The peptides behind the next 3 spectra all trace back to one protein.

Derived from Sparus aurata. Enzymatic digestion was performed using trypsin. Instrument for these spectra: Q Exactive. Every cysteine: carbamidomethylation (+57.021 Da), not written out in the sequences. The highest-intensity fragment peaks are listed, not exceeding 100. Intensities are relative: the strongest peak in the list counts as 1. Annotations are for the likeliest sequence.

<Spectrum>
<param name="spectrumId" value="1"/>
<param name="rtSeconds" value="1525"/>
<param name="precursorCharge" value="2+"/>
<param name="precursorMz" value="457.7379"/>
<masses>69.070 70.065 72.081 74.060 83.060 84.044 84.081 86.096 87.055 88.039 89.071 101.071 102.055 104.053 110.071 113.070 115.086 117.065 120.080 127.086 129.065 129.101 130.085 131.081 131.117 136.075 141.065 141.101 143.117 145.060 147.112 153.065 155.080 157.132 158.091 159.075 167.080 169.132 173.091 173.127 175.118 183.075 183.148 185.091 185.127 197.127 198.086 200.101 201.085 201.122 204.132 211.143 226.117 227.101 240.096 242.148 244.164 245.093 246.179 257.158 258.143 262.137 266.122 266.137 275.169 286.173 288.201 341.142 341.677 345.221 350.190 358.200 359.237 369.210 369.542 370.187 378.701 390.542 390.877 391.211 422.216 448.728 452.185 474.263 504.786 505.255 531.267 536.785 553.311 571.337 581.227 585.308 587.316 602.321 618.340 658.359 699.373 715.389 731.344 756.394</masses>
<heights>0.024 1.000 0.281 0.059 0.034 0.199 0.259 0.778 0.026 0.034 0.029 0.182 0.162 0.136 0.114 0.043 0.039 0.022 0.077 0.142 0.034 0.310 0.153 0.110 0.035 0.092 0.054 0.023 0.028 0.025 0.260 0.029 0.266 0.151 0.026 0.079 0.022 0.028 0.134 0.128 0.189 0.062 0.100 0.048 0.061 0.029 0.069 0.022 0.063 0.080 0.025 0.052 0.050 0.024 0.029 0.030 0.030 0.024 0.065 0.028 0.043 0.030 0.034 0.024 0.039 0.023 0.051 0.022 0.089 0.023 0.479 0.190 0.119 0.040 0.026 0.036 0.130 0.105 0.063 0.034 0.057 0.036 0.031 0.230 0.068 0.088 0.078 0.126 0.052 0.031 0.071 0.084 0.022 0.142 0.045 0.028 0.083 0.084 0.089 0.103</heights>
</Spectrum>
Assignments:
ion	m/z
immonium P	70.065
immonium L/I	86.096
y6++	350.190
int. GP	155.080
y4	474.263
immonium Q-NH3	84.044
y1	175.118
immonium Q	101.071
int. AL-CO	157.132
y5	602.321
int. GP-CO	127.086
y7++	378.701
y3	359.237
a2	131.081
y7	756.394
y6-NH3++	341.677
y6	699.373
b2	159.075
b3-H2O	198.086
int. AL	185.127
y8++	422.216
b2-H2O	141.065
y2	288.201
int. PQ	226.117
parent-H2O++	448.728
y7-NH3++	370.187
immonium D	88.039
y1-NH3	158.091
int. SG	145.060
int. PQD	341.142
int. SG-CO	117.065
Possible identities:
  ASGPQDALR [0.99]

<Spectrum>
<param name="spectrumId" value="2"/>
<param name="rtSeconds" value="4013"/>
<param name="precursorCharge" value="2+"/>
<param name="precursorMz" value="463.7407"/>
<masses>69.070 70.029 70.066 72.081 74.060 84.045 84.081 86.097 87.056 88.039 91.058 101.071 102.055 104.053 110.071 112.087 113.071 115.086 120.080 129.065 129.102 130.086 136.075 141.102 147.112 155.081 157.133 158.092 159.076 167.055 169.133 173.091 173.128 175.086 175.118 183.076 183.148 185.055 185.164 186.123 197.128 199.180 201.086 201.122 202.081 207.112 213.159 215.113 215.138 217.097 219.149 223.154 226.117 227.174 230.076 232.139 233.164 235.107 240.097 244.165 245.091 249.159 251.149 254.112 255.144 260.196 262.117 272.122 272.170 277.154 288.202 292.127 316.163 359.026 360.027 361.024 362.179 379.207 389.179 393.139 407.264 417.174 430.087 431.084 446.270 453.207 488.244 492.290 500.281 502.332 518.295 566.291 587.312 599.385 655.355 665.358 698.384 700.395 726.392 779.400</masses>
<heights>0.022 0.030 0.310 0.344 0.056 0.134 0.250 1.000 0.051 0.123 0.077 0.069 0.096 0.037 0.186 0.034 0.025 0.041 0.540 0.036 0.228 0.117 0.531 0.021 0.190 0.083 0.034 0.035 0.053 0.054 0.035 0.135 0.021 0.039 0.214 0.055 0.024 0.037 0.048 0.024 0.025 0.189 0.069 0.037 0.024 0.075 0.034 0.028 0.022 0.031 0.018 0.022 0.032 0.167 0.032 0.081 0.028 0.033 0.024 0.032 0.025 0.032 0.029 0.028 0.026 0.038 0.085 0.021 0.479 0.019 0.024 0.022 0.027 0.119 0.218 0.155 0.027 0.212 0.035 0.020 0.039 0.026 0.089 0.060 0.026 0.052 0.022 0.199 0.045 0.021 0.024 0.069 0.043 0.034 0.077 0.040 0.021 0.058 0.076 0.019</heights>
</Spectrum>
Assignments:
ion	m/z
immonium L/I	86.097
immonium F	120.080
immonium Y	136.075
y1	175.118
y3	379.207
y4	492.290
a2	173.091
immonium E-H2O	84.045
a1	102.055
y2	232.139
y5	655.355
y6	726.392
b2	201.086
b2-H2O	183.076
y1-NH3	158.092
immonium R-NH3	112.087
y2-NH3	215.113
b3-H2O	254.112
y3-NH3	362.179
b4-H2O	417.174
b3	272.122
Possible identities:
  EAAYLFGR [0.99]

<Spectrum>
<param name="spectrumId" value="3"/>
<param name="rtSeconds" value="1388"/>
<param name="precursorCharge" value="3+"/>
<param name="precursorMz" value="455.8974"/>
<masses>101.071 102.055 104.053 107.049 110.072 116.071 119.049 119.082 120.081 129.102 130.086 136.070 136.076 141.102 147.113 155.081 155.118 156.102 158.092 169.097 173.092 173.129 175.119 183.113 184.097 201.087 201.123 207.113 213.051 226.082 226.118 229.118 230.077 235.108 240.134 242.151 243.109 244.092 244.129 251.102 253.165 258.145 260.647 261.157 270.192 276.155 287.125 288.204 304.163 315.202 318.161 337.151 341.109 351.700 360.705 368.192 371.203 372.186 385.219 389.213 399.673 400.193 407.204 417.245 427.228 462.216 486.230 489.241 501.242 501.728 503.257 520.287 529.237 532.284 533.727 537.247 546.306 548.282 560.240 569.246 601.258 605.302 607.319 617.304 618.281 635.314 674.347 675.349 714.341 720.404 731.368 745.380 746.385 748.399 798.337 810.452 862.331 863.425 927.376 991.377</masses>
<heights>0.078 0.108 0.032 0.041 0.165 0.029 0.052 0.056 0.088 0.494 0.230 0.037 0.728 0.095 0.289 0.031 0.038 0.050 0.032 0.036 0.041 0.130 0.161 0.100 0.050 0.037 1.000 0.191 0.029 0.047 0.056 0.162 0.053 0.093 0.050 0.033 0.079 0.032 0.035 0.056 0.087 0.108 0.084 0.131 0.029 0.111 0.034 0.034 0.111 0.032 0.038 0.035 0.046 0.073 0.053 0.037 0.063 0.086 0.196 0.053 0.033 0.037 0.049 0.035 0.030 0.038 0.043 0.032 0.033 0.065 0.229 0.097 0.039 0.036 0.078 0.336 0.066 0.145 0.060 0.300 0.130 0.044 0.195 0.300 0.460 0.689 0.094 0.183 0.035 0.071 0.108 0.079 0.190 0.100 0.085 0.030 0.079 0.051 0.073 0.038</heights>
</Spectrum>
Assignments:
ion	m/z
immonium Y	136.076
b5	635.314
y1-H2O	129.102
y5	618.281
b5-H2O	617.304
y1	147.113
y1-NH3	130.086
y4	503.257
b3	385.219
a5	607.319
b4	548.282
y2	261.157
y5-NH3	601.258
y6	731.368
b6	748.399
a4	520.287
b2-NH3	253.165
y3-NH3	372.186
immonium Q	101.071
a6	720.404
y3-H2O	371.203
y3	389.213
b7	863.425
y4-NH3	486.230
b5++	318.161
b3-NH3	368.192
y6-NH3	714.341
y2-NH3	244.129
b8++	489.241
b2	270.192
Possible identities:
  LRDYSLDNQNK [0.99]

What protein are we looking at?
Clustered mitochondria protein homolog (si:ch211-166a6.5, A0A671VX12).

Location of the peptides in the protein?
ASGPQDALR (131-139), LRDYSLDNQNK (912-922), EAAYLFGR (972-979).

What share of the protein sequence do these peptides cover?
2% of the sequence (28 out of 1405 residues).